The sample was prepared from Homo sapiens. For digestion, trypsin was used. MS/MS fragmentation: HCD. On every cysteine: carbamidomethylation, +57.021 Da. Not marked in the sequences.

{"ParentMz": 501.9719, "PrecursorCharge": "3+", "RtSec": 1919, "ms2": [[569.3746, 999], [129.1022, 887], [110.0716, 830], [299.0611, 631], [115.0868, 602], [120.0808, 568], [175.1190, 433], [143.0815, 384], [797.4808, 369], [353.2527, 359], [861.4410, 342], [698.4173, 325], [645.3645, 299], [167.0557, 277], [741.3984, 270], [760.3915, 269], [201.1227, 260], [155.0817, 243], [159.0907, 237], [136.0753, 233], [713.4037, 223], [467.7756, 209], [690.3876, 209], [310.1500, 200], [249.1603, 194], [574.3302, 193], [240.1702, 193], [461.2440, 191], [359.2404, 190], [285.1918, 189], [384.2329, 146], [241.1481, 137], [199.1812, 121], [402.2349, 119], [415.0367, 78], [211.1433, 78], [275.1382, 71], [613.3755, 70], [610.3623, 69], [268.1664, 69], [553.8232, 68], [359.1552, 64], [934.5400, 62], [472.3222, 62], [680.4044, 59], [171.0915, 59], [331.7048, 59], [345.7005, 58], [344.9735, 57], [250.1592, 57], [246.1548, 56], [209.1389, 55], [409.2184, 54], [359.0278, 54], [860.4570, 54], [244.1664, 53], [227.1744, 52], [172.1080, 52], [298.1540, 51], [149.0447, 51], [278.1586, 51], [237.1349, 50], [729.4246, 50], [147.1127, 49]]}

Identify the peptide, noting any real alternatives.
[Carbamyl]-KLITAHVEPLLAR
How sure: very high, 99%

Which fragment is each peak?
immonium H: 110.0716
b1+: 172.1080
y1+: 175.1190
y2+: 246.1548
b2-NH3+: 268.1664
b2+: 285.1918
int. TAH: 310.1500
b6-NH3++: 345.7005
y3+: 359.2404
int. TAHV: 409.2184
y8++: 467.7756
y4+: 472.3222
y10++: 553.8232
y5+: 569.3746
y11++: 610.3623
y6-H2O+: 680.4044
b6-NH3+: 690.3876
y6+: 698.4173
y7+: 797.4808
y8+: 934.5400